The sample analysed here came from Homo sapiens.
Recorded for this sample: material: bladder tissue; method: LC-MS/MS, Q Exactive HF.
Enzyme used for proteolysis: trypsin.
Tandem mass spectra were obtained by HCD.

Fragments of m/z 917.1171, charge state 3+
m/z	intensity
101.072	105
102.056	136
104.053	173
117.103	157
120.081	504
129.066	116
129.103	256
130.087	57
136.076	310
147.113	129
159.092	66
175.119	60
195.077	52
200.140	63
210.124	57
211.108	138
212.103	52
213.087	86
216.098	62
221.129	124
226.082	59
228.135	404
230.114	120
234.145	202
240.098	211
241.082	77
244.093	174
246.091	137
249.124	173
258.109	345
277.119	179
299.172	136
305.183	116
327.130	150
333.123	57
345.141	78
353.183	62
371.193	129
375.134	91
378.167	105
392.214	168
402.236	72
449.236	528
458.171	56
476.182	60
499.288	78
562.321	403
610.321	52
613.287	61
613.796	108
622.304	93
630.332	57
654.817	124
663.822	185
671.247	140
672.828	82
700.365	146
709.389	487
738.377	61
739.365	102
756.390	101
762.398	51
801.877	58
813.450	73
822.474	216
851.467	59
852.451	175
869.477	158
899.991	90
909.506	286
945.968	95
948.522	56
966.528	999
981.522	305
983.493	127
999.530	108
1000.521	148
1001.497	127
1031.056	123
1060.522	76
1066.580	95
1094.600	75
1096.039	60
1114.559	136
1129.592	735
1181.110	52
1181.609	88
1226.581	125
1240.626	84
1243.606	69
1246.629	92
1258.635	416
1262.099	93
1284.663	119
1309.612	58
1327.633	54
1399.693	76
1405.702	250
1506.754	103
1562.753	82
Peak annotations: y1 = 147.113 | y2 = 234.145 | y3 = 305.183 | y4 = 392.214 | y5 = 449.236 | y6 = 562.321 | y7 = 709.389 | y8 = 822.474 | y9 = 909.506 | y10 = 966.528 | y11 = 1129.592 | y12 = 1258.635 | y13 = 1405.702 | y14 = 1506.754 | y22^2 = 1246.629 | b2 = 258.109 | b3 = 371.193 | b4 = 499.288 | b6 = 756.390 | b7 = 869.477 | b8 = 1000.521 | b9 = 1114.559 | b10 = 1243.606 | b10^2 = 622.304 | b11^2 = 672.828 | y1-H2O = 129.103 | y1-NH3 = 130.087 | y10-H2O = 948.522 | y12-H2O = 1240.626 | b2-H2O = 240.098 | b2-NH3 = 241.082 | b3-H2O = 353.183 | b5-NH3 = 610.321 | b6-H2O = 738.377 | b6-NH3 = 739.365 | b7-H2O = 851.467 | b7-NH3 = 852.451 | b8-NH3 = 983.493 | b10-NH3 = 1226.581 | b10-NH3^2 = 613.796 | b11-NH3 = 1327.633 | b11-H2O^2 = 663.822 | b13-H2O^2 = 801.877 | a1 = 101.072 | a2 = 230.114 | int GSA = 216.098 | int TF-CO = 221.129 | int NE-H2O = 226.082 | int NE = 244.093 | int MN = 246.091 | int TF = 249.124 | int FE = 277.119 | int NET-H2O = 327.130 | int NET = 345.141 | int MNE = 375.134 | int ETF = 378.167 | int MNET = 476.182 | E immonium = 102.056 | M immonium = 104.053 | F immonium = 120.081 | Y immonium = 136.076
Putative IDs: {"QELKQEIMNETFEYGSLFLGSASK": "confident"}
Modifications: none
Monoisotopic mass: 2748.3316 Da
Precursor mass error: -0.8 ppm
Matched intensity: 74%
Bond coverage: 21 of 23
Source protein: Microtubule-associated tumor suppressor 1 (MTUS1, Q9ULD2)
Species: Homo sapiens
Stretches of unproven order: Q1-E2, Q5-E6